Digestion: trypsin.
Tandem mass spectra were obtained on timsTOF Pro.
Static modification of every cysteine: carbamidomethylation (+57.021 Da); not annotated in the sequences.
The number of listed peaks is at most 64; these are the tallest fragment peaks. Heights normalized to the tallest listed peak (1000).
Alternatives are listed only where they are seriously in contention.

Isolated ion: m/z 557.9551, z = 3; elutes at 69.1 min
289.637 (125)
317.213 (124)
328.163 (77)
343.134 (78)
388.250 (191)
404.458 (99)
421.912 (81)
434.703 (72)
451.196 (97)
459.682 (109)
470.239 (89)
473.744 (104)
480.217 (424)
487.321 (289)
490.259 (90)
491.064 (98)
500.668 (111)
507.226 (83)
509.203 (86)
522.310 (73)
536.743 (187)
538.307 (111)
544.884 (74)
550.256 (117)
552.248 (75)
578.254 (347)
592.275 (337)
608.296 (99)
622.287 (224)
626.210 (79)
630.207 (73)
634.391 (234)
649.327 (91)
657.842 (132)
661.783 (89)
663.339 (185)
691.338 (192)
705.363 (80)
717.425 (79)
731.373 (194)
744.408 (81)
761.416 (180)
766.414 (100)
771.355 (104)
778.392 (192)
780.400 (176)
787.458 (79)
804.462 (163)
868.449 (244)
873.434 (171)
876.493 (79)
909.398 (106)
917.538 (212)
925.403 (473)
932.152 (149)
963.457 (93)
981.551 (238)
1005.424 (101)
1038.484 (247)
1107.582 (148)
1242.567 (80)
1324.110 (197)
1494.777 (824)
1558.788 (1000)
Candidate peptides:
1. LPEDHVISM(+15.99)FVAIGK, very high, 99%
Monoisotopic mass: 1670.8702 Da
Matched intensity: 42%
Bond coverage: 9 of 14
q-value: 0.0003
Measured neutral mass: 1670.843 Da
Order taken from the database: E3-H5, S8-M9, I13-K15
Peaks accounted for: 317.213 is y3+, 388.250 is y4+, 487.321 is y5+, 578.254 is int PEDHV, 592.275 is b5+, 634.391 is y6+, 657.842 is y12-H2O++, 663.339 is a6+, 691.338 is b6+, 717.425 is y7-CH4SO+, 731.373 is y13++, 804.462 is y8-CH4SO+, 868.449 is y8+, 873.434 is b8-H2O+, 917.538 is y9-CH4SO+, 981.551 is y9+, 1038.484 is b9+, 1558.788 is y14+